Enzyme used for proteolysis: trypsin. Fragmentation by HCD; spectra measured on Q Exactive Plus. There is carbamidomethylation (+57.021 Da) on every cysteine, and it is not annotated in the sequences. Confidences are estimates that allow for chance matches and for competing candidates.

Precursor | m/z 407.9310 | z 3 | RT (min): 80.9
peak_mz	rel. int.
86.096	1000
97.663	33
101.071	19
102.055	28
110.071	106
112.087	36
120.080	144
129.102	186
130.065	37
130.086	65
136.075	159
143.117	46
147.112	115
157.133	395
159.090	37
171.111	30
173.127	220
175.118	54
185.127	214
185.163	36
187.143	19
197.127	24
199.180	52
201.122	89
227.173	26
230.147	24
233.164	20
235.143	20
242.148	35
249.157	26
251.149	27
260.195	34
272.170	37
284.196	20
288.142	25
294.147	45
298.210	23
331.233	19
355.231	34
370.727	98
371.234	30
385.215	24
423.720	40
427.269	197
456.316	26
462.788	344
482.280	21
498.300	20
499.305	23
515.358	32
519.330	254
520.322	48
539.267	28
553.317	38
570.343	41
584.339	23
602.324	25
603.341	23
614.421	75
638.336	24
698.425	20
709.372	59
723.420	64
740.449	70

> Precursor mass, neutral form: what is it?
From (m/z − 1.00728) × 3 we get 1220.771 Da.

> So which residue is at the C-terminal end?
Arginine, written R.

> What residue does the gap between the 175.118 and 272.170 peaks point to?
A residue mass of 97.053, that of proline (P), matches the observed gap of 97.052.

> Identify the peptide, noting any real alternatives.
ALIAIGLAARPR, 99%

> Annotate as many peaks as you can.
- 86.096: L/I immonium
- 112.087: R-NH3 immonium
- 143.117: internal IG-CO
- 157.133: a2
- 171.111: internal IG
- 175.118: y1
- 185.127: b2
- 199.180: internal LI-CO
- 227.173: internal LI
- 242.148: internal AIG
- 272.170: y2
- 284.196: internal IGL
- 298.210: b3
- 355.231: internal IAIG
- 370.727: y7^2
- 427.269: y8^2
- 462.788: y9^2
- 482.280: y4-NH3
- 499.305: y4
- 519.330: y10^2
- 553.317: y5-NH3
- 570.343: y5
- 723.420: y7-NH3
- 740.449: y7

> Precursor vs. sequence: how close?
Computed m/z 407.9312, giving -0.5 ppm error.

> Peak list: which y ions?
y1, y2, y4, y5, y7, y8, y9 and y10.